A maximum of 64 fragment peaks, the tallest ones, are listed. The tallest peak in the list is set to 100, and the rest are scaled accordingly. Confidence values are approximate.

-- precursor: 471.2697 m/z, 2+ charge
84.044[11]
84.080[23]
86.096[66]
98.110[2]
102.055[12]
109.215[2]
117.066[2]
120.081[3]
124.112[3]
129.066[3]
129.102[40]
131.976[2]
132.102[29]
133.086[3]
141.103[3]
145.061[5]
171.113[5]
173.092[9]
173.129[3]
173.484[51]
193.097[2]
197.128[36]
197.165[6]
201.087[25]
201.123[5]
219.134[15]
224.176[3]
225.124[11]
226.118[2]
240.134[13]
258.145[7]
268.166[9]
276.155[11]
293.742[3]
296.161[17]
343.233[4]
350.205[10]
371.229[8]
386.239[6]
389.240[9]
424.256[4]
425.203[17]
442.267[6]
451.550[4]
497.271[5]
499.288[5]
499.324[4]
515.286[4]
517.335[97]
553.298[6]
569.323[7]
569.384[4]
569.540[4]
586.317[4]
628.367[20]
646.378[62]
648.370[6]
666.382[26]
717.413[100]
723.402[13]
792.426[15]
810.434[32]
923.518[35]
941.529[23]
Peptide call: [-17.0265]-QLAEKLGSL (99%)
Formula: C42H72N10O14
Theoretical neutral mass: 940.5229 Da
Error: +2.0 ppm
Backbone bonds with an ion: 7 of 8
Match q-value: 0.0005
Peak annotations:
a1 84.04
imm K-NH3 84.08
imm L/I 86.10
imm E 102.06
int(GS-CO) 117.07
y1 132.10
int(GS) 145.06
int(LG) 171.11
int(AE-CO) 173.09
a2 197.13
int(AE) 201.09
y2-H2O 201.12
y2 219.13
b2 225.12
y3-H2O 258.15
a3 268.17
y3 276.16
b3 296.16
y7-H2O²⁺ 350.21
y4-H2O 371.23
int(KLGS) 386.24
y4 389.24
b4 425.20
int(LAEK) 442.27
y5-H2O 499.32
y5 517.34
b5 553.30
y6-H2O 628.37
y6 646.38
b6-H2O 648.37
b6 666.38
y7 717.41
b7 723.40
b8-H2O 792.43
b8 810.43
p 941.53

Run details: This one is from Homo sapiens. Sample conditions: run type: fraction series; strain: SK-N-MC expressing HLA-A*02:01; material: cells; health: Ewing sarcoma; treatment: untreated; extract: HLA class I peptides (bb7.2 immunoprecipitation); fraction: 9. Protease digestion: not performed. Instrument: Orbitrap Fusion.